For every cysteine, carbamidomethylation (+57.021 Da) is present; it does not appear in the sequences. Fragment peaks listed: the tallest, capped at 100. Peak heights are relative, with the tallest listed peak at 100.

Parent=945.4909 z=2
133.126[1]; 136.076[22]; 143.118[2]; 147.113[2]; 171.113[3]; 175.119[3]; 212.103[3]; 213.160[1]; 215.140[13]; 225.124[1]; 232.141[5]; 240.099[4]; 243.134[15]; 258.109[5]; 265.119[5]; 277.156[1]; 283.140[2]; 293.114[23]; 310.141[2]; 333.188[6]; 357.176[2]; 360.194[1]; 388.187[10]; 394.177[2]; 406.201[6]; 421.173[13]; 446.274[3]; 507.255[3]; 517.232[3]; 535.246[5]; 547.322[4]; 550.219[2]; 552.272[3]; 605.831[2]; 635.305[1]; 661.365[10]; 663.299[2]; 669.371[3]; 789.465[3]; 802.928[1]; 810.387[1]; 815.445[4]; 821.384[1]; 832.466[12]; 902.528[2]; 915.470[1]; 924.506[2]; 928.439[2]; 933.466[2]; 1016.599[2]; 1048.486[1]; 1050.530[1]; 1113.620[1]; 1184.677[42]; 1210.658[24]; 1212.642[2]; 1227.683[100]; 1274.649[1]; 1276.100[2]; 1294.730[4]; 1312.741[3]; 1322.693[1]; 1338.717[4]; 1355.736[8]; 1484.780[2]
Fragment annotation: 1227.68: y11, 1210.66: y11-17, 293.11: YE internal, 136.08: immonium Y, 243.13: b2, 215.14: a2, 421.17: YEQ internal, 832.47: y7, 388.19: b3-18, 661.37: y6, 1355.74: y12, 333.19: y3, 406.20: b3, 535.25: b4, 232.14: y2, 265.12: YE-28 internal, 258.11: EQ internal, 547.32: y5, 240.10: EQ-18 internal, 1338.72: y12-17, 815.45: y7-17, 212.10: PN internal, 669.37: y12-18^2, 517.23: b4-18, 446.27: y4, 175.12: y1, 1016.60: y9, 283.14: PNA internal, 1484.78: y13, 605.83: y11-17^2, 663.30: b5, 277.16: IY internal, 635.31: a5, 225.12: b2-18
Interpretation: EIYEQPNAIK[+43.0058]NTLTGR
Conf.: 90%
Elemental formula: C81H132N24O28
Theoretical neutral mass: 1888.9643 Da
Measured neutral mass: 1888.967 Da
Stretches of unproven order: E1-I2, P6-N7, A8-I9

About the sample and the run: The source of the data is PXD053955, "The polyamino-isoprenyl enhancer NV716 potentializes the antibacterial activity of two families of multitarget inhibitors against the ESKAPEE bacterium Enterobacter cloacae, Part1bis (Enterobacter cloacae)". Sample: Enterobacter cloacae. Experimental condition: strain: ATCC 23355; material: cell lysate; extract: streptavidin enrichment of click-labelled proteins. Proteins were digested with trypsin. Data were collected on Q Exactive Plus. Charge deconvolution was applied to those fragments whose charge was readable.